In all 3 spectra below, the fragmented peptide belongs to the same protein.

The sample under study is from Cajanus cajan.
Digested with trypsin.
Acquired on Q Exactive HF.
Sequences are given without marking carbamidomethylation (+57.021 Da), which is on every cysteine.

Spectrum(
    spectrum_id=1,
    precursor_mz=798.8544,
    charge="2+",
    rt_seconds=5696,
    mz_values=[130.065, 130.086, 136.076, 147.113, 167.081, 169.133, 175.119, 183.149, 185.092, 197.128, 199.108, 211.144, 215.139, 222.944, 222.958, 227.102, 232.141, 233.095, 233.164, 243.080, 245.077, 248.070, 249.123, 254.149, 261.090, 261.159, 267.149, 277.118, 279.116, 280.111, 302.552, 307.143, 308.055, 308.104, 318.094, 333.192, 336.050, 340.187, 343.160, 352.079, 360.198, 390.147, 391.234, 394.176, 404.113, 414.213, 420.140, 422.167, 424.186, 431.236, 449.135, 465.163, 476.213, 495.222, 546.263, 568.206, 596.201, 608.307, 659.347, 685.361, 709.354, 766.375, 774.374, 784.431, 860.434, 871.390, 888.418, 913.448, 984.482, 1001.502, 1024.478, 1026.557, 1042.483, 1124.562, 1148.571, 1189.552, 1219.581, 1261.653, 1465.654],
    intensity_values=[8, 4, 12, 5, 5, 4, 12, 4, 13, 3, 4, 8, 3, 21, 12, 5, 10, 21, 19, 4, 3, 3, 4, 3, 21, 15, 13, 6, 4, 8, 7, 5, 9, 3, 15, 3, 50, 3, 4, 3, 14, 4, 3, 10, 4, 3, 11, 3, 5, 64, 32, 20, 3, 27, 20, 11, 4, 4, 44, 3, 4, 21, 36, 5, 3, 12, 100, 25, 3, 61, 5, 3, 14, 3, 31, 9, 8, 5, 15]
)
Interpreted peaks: 147.113 -> y1 +K | 307.143 -> y2 +C | 394.176 -> y3 +S | 495.222 -> y4 +T | 608.307 -> y5 +I | 709.354 -> y6 +T | 766.375 -> y7 +G | 913.448 -> y8 +F | 1042.483 -> y9 +E | 1189.552 -> y10 +F | 261.090 -> b2 +EM | 130.086 -> y1-NH3 | 1024.478 -> y9-H2O | 243.080 -> b2-H2O | 390.147 -> b3-H2O | 233.095 -> a2
ID: EMFFEFGTITSCK - very high, 99%

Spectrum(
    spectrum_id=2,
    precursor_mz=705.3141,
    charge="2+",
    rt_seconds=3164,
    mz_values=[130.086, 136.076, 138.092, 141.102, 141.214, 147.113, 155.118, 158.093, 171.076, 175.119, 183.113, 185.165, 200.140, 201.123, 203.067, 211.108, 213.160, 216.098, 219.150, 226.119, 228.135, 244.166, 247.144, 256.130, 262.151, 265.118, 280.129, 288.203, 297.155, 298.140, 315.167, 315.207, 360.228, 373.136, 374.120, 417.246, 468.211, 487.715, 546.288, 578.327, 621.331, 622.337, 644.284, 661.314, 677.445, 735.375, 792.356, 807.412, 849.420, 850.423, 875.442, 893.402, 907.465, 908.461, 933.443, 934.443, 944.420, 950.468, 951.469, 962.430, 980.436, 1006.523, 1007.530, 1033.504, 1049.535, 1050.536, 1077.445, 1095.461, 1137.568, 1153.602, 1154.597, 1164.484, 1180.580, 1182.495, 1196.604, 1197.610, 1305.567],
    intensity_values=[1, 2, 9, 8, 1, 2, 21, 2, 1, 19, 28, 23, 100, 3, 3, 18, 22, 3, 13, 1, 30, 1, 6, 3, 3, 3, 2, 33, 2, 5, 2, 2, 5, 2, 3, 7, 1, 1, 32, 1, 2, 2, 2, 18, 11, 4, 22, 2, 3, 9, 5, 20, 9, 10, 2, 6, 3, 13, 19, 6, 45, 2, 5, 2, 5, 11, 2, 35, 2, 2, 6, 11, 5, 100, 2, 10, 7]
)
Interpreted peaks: 175.119 -> y1 +R | 288.203 -> y2 +L | 417.246 -> y3 +E | 546.288 -> y4 +E | 661.314 -> y5 +D | 792.356 -> y6 +M | 893.402 -> y7 +T | 980.436 -> y8 +S | 1095.461 -> y9 +D | 1182.495 -> y10 +S | 228.135 -> b2 +NL | 315.167 -> b3 +S | 158.093 -> y1-NH3 | 644.284 -> y5-NH3 | 962.430 -> y8-H2O | 1077.445 -> y9-H2O | 1164.484 -> y10-H2O | 211.108 -> b2-NH3 | 297.155 -> b3-H2O | 298.140 -> b3-NH3 | 200.140 -> a2 | 183.113 -> internal-LS-H2O | 201.123 -> internal-LS | 203.067 -> internal-SD | 374.120 -> internal-DEE
ID: NLSDSTMDEELR - very high, 99%

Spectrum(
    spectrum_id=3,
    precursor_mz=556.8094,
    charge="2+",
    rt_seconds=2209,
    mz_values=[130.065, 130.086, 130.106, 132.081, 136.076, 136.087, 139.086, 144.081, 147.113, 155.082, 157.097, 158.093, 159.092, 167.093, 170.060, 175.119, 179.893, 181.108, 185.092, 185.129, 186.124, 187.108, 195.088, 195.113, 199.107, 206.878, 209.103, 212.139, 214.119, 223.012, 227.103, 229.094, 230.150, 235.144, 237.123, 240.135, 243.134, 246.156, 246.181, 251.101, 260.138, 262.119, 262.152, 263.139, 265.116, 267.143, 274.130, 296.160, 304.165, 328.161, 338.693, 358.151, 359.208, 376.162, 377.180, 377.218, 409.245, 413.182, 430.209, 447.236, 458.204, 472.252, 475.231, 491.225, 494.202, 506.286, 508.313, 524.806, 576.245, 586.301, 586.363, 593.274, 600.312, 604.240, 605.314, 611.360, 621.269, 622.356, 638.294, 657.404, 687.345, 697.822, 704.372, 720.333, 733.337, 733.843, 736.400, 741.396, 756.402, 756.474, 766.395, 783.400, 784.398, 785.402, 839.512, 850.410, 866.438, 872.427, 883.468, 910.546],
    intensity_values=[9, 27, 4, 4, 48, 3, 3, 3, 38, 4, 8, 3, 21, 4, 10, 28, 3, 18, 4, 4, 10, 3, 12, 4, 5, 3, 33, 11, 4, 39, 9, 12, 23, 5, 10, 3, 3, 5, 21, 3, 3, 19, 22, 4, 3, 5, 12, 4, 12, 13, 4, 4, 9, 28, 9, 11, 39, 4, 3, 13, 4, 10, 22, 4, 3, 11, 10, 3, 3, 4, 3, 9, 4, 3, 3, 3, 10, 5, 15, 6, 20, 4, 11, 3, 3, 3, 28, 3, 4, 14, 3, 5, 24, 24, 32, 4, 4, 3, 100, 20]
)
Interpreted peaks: 147.113 -> y1 +K | 246.181 -> y2 +V | 409.245 -> y3 +Y | 508.313 -> y4 +V | 622.356 -> y5 +N | 736.400 -> y6 +N | 883.468 -> y7 +F | 506.286 -> y8++ +K | 230.150 -> b2 +TK | 377.218 -> b3 +F | 704.372 -> b6 +NNV | 130.086 -> y1-NH3 | 866.438 -> y7-NH3 | 212.139 -> b2-H2O | 359.208 -> b3-H2O | 687.345 -> b6-NH3 | 850.410 -> b7-NH3 | 328.161 -> internal-NNV | 376.162 -> internal-FNN | 377.180 -> internal-NVY | 475.231 -> internal-FNNV | 491.225 -> internal-NNVY | 136.076 -> Imm-Y
ID: TKFNNVYVK - very high, 99%
Further peaks fit a co-eluting peptide: KVGPADGSAVPSGAPEAR, charge 3, m/z 555.96; its peaks: 175.119 -> y1 | 246.156 -> y2 | 472.252 -> y4 | 600.312 -> y6 | 783.400 -> b9 | 784.398 -> y8

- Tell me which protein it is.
  Polyadenylate-binding protein (KK1_030175, A0A151S031).

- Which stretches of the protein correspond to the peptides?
  TKFNNVYVK (208-216), NLSDSTMDEELR (217-228), EMFFEFGTITSCK (332-344).

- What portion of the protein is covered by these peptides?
  The peptides cover 34 of the 652 residues, i.e. 5%.